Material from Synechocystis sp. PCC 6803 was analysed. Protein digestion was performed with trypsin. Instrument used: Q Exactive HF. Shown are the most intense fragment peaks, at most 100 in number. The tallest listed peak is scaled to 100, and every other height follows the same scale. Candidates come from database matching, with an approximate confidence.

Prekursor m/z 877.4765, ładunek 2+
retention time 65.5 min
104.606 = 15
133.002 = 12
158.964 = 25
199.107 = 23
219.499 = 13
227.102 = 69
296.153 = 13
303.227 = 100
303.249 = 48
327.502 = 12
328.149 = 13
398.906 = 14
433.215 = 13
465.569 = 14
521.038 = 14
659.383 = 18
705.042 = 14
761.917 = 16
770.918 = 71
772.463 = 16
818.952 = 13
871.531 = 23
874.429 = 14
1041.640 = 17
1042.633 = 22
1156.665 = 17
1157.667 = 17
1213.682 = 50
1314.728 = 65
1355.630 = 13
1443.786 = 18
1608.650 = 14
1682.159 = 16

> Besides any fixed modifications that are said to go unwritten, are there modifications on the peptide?
Affirmative: deamidation on N7.

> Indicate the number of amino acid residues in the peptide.
Number of residues: 17.

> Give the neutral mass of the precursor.
Taking the proton mass 1.00728 off the m/z and then multiplying by 2 gives 1752.938 Da.

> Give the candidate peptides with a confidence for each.
1. VNPETGN(deam)GIVLLLSGNR, firm, 98%

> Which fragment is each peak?
y15^2 770.918, internal-PE 227.102, y13 1314.728, y12 1213.682, internal-PE-CO 199.107, y8 871.531, y6 659.383, y14 1443.786, y10 1041.640, y11 13C 1157.667, y11 1156.665, y15-H2O^2 761.917, y7 772.463, internal-PET 328.149, y4 433.215

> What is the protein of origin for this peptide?
Penicillin-binding protein 4 (pbp, P74200), residues 336 to 352.